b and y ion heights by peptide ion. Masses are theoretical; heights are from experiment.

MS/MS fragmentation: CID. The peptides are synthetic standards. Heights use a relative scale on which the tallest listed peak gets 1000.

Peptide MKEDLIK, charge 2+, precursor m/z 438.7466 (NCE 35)
147.113 | 80 (y1)
260.143 | 140 (b2)
365.694 | 10 (b6^2+)
373.281 | 420 (y3)
389.185 | 40 (b3)
488.308 | 90 (y4)
504.212 | 140 (b4)
617.296 | 1000 (b5)
730.380 | 220 (b6)
745.445 | 370 (y6)

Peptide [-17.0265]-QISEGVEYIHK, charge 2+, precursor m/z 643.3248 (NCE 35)
225.123 | 20 (b2)
284.172 | 170 (y2)
312.155 | 140 (b3)
345.184 | 30 (y5^2+)
397.256 | 130 (y3)
423.229 | 280 (y7^2+)
441.198 | 70 (b4)
487.751 | 120 (y8^2+)
498.219 | 350 (b5)
531.267 | 520 (y9^2+)
560.319 | 500 (y4)
570.272 | 40 (b10^2+)
587.809 | 10 (y10^2+)
597.288 | 210 (b6)
689.362 | 1000 (y5)
726.330 | 170 (b7)
788.430 | 210 (y6)
845.452 | 870 (y7)
889.394 | 120 (b8)
974.494 | 60 (y8)
1002.478 | 40 (b9)
1061.526 | 30 (y9)
1139.537 | 270 (b10)

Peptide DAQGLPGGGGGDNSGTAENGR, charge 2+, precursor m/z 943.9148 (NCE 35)
346.183 | 20 (y3)
372.151 | 50 (b4)
475.226 | 30 (y4)
485.235 | 180 (b5)
546.263 | 40 (y5)
647.311 | 20 (y6)
696.331 | 10 (b8)
701.801 | 790 (y16^2+)
704.332 | 50 (y7)
753.353 | 10 (b9)
758.343 | 70 (y17^2+)
786.854 | 130 (y18^2+)
791.364 | 40 (y8)
810.374 | 10 (b10)
850.883 | 110 (y19^2+)
886.401 | 20 (y20^2+)
905.407 | 60 (y9)
982.422 | 10 (b12)
1020.434 | 10 (y10)
1077.456 | 30 (y11)
1096.465 | 20 (b13)
1134.477 | 40 (y12)
1183.497 | 20 (b14)
1191.499 | 50 (y13)
1248.520 | 40 (y14)
1305.541 | 30 (y15)
1341.567 | 20 (b16)
1402.594 | 1000 (y16)
1412.604 | 20 (b17)
1541.646 | 30 (b18)
1572.700 | 20 (y18)

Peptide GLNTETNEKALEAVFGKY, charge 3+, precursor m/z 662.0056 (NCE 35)
310.176 | 30 (y2)
367.198 | 90 (y3)
386.203 | 20 (b4)
407.211 | 10 (y7^2+)
463.753 | 20 (y8^2+)
499.271 | 20 (y9^2+)
514.266 | 190 (y4)
515.246 | 80 (b5)
529.759 | 30 (b10^2+)
563.319 | 50 (y10^2+)
586.301 | 90 (b11^2+)
613.334 | 110 (y5)
616.294 | 30 (b6)
627.840 | 30 (y11^2+)
684.372 | 100 (y6)
686.341 | 180 (b13^2+)
730.337 | 10 (b7)
735.875 | 310 (b14^2+)
799.907 | 140 (y14^2+)
809.410 | 280 (b15^2+)
813.414 | 110 (y7)
837.920 | 120 (b16^2+)
850.430 | 150 (y15^2+)
859.379 | 20 (b8)
901.968 | 1000 (b17^2+)
907.452 | 390 (y16^2+)
926.498 | 30 (y8)
997.535 | 10 (y9)
1058.511 | 20 (b10)
1171.595 | 10 (b11)
1470.743 | 20 (b14)

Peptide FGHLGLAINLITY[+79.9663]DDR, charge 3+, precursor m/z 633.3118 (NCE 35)
228.124 | 20 (b4^2+)
290.146 | 50 (y2)
313.176 | 10 (b6^2+)
342.156 | 10 (b3)
375.129 | 110 (y5^2+)
405.173 | 60 (y3)
431.671 | 350 (y6^2+)
455.240 | 20 (b4)
462.259 | 140 (b9^2+)
488.213 | 100 (y7^2+)
512.262 | 30 (b5)
518.801 | 630 (b10^2+)
545.234 | 80 (y8^2+)
575.343 | 540 (b11^2+)
601.776 | 80 (y9^2+)
625.346 | 120 (b6)
625.866 | 70 (b12^2+)
648.203 | 240 (y4)
696.383 | 60 (b7)
722.348 | 20 (y12^2+)
747.381 | 40 (b13^2+)
749.250 | 1000 (y5)
804.895 | 80 (b14^2+)
809.467 | 120 (b8)
847.419 | 20 (y14^2+)
862.334 | 490 (y6)
875.930 | 20 (y15^2+)
923.510 | 200 (b9)
975.418 | 30 (y7)
1036.594 | 340 (b10)
1089.461 | 20 (y8)
1149.678 | 50 (b11)

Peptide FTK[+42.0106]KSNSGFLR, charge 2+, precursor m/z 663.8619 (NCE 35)
249.123 | 70 (b2)
288.203 | 30 (y2)
290.166 | 20 (y5^2+)
317.682 | 20 (b5^2+)
347.188 | 10 (y6^2+)
390.704 | 20 (y7^2+)
418.219 | 30 (b7^2+)
419.229 | 160 (b3)
435.271 | 40 (y3)
446.730 | 20 (b8^2+)
454.751 | 30 (y8^2+)
492.293 | 120 (y4)
520.264 | 20 (b9^2+)
539.804 | 650 (y9^2+)
547.324 | 130 (b4)
576.806 | 120 (b10^2+)
579.325 | 160 (y5)
590.328 | 240 (y10^2+)
634.356 | 80 (b5)
693.368 | 180 (y6)
748.399 | 70 (b6)
780.400 | 1000 (y7)
835.431 | 40 (b7)
892.452 | 20 (b8)
908.495 | 630 (y8)
1039.521 | 50 (b9)
1078.600 | 110 (y9)
1152.605 | 70 (b10)
1179.648 | 30 (y10)

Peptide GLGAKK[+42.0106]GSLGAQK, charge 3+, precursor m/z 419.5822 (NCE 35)
171.113 | 90 (b2)
299.171 | 10 (b4)
371.216 | 10 (b8^2+)
403.230 | 60 (y4)
427.266 | 20 (b5)
479.788 | 20 (y9^2+)
515.306 | 20 (y10^2+)
516.314 | 20 (y5)
543.817 | 1000 (y11^2+)
555.817 | 10 (b12^2+)

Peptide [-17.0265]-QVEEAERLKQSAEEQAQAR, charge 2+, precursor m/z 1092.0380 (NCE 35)
340.150 | 30 (b3)
374.215 | 20 (y3)
445.252 | 60 (y4)
469.193 | 90 (b4)
495.236 | 20 (y9^2+)
540.230 | 70 (b5)
573.310 | 380 (y5)
623.313 | 20 (y11^2+)
669.273 | 30 (b6)
679.855 | 20 (y12^2+)
702.353 | 460 (y6)
741.365 | 50 (b13^2+)
757.905 | 820 (y13^2+)
805.886 | 10 (b14^2+)
822.427 | 80 (y14^2+)
825.374 | 290 (b7)
831.396 | 110 (y7)
857.945 | 1000 (y15^2+)
869.916 | 10 (b15^2+)
902.433 | 160 (y8)
905.434 | 90 (b16^2+)
922.466 | 780 (y16^2+)
938.458 | 170 (b8)
969.464 | 70 (b17^2+)
986.988 | 80 (y17^2+)
989.465 | 370 (y9)
1004.982 | 20 (b18^2+)
1036.522 | 20 (y18^2+)
1066.553 | 370 (b9)
1117.523 | 210 (y10)
1194.611 | 100 (b10)
1245.618 | 260 (y11)
1281.643 | 40 (b11)
1352.680 | 80 (b12)
1358.702 | 320 (y12)
1481.723 | 340 (b13)
1610.766 | 300 (b14)
1738.824 | 50 (b15)
1809.861 | 40 (b16)
1937.920 | 20 (b17)

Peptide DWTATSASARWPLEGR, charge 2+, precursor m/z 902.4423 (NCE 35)
571.320 | 80 (y5)
665.847 | 10 (y12^2+)
701.365 | 10 (y13^2+)
751.889 | 20 (y14^2+)
757.399 | 80 (y6)
844.929 | 1000 (y15^2+)
1047.485 | 60 (b10)
1233.565 | 40 (b11)
1443.702 | 20 (b13)
1572.744 | 150 (b14)
1629.766 | 20 (b15)

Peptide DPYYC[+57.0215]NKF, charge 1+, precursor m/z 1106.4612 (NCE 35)
539.214 | 10 (b4)
568.255 | 30 (y4)
699.244 | 50 (b5)
731.318 | 80 (y5)
813.287 | 40 (b6)
894.381 | 60 (y6)
941.382 | 80 (b7)
991.434 | 1000 (y7)

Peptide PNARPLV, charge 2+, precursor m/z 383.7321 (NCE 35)
118.086 | 70 (y1)
212.103 | 290 (b2)
220.124 | 10 (b4^2+)
231.170 | 20 (y2)
268.651 | 20 (b5^2+)
283.140 | 70 (b3)
325.193 | 1000 (b6^2+)
328.223 | 130 (y3)
335.206 | 50 (y6^2+)
439.241 | 150 (b4)
484.324 | 130 (y4)
536.294 | 20 (b5)
555.361 | 740 (y5)
649.378 | 200 (b6)
669.404 | 540 (y6)